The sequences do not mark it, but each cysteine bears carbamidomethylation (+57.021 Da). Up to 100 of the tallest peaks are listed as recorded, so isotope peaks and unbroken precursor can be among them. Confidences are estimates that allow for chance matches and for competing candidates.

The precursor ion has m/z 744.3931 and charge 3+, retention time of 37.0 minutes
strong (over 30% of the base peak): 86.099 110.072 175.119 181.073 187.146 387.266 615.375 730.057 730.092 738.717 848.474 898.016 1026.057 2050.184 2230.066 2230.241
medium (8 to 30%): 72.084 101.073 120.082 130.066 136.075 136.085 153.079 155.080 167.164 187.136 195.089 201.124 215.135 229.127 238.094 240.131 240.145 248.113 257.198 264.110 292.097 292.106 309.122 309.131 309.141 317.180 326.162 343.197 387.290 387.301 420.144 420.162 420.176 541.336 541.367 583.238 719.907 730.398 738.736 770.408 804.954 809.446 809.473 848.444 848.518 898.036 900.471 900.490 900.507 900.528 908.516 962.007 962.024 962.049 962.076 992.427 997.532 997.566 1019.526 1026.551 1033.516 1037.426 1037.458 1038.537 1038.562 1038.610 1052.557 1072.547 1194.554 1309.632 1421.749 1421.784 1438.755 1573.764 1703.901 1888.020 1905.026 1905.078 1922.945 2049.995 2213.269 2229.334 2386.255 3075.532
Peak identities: y20 2+ 1026.057, imm. H 110.072, y16 2+ 848.474, imm. L/I 86.099, prec-NH3 3+ 738.717, y17 2+ 898.016, y3 387.266, y1 175.119, b1 181.073, y5 615.375, b4-NH3 420.162, y13 2+ 719.907, a1 153.079, b2 238.094, y8 900.507, y18 2+ 962.049, b3 309.131, y19 2+ 997.566, y15 2+ 804.954, y9-H2O 997.532, y20 2+ isotope 1026.551, y10 1072.547, y13-NH3 1421.784, y18-H2O 1905.078
Best hit: (carb)-HGAQVSGIPLRGDGLDLDVLR (fairly high)
Calculated monoisotopic mass: 2230.1818 Da
Intensity explained: 39%
Source protein: Aminotransferase class I/classII large domain-containing protein (SGL43_02451, A0ABN8UYR5)
Protein positions: 120-140
Organism: Streptomyces globisporus
Observed mass: 2230.157 Da

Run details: Sample: Streptomyces globisporus. Enzyme: trypsin. Spectra from TripleTOF 5600.